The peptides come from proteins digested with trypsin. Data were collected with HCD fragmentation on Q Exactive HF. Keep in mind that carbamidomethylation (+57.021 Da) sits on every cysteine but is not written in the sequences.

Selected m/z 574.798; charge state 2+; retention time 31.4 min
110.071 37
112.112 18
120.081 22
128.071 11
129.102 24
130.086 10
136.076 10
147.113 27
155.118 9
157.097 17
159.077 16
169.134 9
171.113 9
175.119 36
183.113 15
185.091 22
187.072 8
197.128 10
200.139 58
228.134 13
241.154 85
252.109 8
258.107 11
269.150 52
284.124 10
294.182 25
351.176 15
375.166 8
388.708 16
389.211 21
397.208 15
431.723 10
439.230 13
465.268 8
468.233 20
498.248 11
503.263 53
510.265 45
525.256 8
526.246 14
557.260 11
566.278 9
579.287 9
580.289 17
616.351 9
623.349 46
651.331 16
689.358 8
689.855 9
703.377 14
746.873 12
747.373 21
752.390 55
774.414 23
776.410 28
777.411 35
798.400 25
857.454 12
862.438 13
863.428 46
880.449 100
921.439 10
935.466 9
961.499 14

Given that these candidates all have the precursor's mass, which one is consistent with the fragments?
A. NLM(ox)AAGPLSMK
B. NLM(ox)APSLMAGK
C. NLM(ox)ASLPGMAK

Selected: C, NLM(ox)ASLPGMAK. b and y ions with a match: 6 for A, 6 for B and 8 for C.

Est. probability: 90%
Marked peaks: 129.102 -> y1-H2O; 130.086 -> y1-NH3; 147.113 -> y1; 200.139 -> a2; 228.134 -> b2; 375.166 -> b3; 503.263 -> y5; 566.278 -> prec-NH3(2+); 616.351 -> y6; 703.377 -> y7; 774.414 -> y8; 857.454 -> y9-CH4SO; 921.439 -> y9